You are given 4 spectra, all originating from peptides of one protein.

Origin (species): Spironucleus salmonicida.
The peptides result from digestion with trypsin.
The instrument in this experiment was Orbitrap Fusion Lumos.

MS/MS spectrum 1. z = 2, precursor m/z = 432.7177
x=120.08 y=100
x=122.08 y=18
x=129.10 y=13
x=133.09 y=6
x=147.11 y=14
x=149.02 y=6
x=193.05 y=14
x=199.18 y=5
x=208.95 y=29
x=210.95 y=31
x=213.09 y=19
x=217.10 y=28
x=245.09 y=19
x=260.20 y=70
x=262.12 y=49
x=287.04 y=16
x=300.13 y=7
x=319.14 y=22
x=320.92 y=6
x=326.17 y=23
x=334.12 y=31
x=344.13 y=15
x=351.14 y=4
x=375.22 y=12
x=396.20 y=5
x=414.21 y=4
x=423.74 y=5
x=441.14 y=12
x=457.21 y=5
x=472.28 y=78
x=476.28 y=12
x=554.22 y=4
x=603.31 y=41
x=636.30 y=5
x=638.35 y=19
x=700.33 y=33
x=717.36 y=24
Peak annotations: 147.11 [y1 +K]; 260.20 [y2 +L]; 375.22 [y3 +D]; 472.28 [y4 +P]; 603.31 [y5 +M]; 717.36 [y6 +N]; 262.12 [b2 +FN]; 129.10 [y1-H2O]; 700.33 [y6-NH3]; 245.09 [b2-NH3]; 213.09 [int PD]; 326.17 [int PDL]; 344.13 [int MPD]; 457.21 [int MPDL]; 120.08 [immonium F]
Ranked matches:
* FNMPDLK, 99%

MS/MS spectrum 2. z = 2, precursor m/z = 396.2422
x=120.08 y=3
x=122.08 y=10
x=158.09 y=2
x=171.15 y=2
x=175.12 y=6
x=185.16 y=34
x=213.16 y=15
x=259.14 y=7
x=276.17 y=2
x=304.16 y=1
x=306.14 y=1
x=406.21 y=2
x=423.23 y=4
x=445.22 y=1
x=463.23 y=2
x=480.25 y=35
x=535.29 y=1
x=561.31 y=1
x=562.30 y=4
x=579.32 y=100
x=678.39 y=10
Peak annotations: 175.12 [y1 +R]; 276.17 [y2 +T]; 423.23 [y3 +F]; 480.25 [y4 +G]; 579.32 [y5 +V]; 678.39 [y6 +V]; 213.16 [b2 +LV]; 158.09 [y1-NH3]; 259.14 [y2-NH3]; 406.21 [y3-NH3]; 463.23 [y4-NH3]; 561.31 [y5-H2O]; 562.30 [y5-NH3]; 185.16 [a2]; 304.16 [int VGF]; 306.14 [int GFT]; 120.08 [immonium F]
Ranked matches:
* LVVGFTR, 99%

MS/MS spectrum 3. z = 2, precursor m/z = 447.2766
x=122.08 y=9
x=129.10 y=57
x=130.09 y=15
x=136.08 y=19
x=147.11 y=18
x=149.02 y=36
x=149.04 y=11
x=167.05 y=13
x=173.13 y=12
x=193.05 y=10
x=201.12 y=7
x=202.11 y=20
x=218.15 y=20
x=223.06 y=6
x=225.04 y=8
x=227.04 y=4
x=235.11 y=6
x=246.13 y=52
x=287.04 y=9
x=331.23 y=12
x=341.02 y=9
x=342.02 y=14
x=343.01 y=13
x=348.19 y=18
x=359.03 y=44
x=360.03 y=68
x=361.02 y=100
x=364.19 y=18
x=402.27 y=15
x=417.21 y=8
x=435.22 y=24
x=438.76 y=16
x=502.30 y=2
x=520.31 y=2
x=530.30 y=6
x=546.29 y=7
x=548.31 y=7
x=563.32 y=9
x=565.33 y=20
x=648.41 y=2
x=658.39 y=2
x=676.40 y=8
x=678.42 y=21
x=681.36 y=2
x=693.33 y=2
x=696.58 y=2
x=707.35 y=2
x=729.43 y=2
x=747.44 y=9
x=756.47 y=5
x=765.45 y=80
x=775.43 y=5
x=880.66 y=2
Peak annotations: 147.11 [y1 +K]; 218.15 [y2 +A]; 331.23 [y3 +L]; 402.27 [y4 +A]; 565.33 [y5 +Y]; 678.42 [y6 +L]; 765.45 [y7 +S]; 563.32 [b5]; 676.40 [b6 +L]; 747.44 [b7 +A]; 129.10 [y1-H2O]; 130.09 [y1-NH3]; 201.12 [y2-NH3]; 548.31 [y5-NH3]; 546.29 [b5-NH3]; 658.39 [b6-H2O]; 729.43 [b7-H2O]; 648.41 [a6]; 438.76 [parent-NH3^2]; 348.19 [int LYA]; 364.19 [int SLY]; 435.22 [int SLYA]; 136.08 [immonium Y]
Ranked matches:
* KSLYALAK, 99%

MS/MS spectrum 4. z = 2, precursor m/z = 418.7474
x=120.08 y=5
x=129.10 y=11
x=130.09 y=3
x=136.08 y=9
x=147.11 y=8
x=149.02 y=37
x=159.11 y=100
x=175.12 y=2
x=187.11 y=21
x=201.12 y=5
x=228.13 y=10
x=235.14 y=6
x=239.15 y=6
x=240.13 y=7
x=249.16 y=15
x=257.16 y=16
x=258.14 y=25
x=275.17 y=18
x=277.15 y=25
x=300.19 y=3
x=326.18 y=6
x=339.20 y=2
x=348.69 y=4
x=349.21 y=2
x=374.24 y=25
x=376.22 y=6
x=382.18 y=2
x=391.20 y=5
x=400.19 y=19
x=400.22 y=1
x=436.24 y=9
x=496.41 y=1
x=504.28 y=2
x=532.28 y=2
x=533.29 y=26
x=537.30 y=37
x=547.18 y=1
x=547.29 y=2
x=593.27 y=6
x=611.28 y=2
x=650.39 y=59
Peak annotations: 147.11 [y1 +K]; 275.17 [y2 +Q]; 374.24 [y3 +V]; 537.30 [y4 +Y]; 650.39 [y5 +I]; 187.11 [b2 +SV]; 300.19 [b3 +I]; 129.10 [y1-H2O]; 130.09 [y1-NH3]; 257.16 [y2-H2O]; 258.14 [y2-NH3]; 159.11 [a2]; 228.13 [int VQ]; 249.16 [int IY-CO]; 277.15 [int IY]; 376.22 [int VIY]; 391.20 [int YVQ]; 504.28 [int IYVQ]; 136.08 [immonium Y]
Ranked matches:
* SVIYVQK, 99%
Probable co-eluting peptide: SM(+15.99)KTFIPSTTK (3+), giving 349.21 [y3]; 436.24 [y4]; 533.29 [y5]; 611.28 [b5]

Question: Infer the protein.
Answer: Beta adaptin (SS50377_16525, V6LGQ5).

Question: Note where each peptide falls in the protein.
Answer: KSLYALAK (348-355), SVIYVQK (531-537), LVVGFTR (730-736), FNMPDLK (808-814).

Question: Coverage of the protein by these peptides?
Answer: 3%, that is 29 of 979 residues.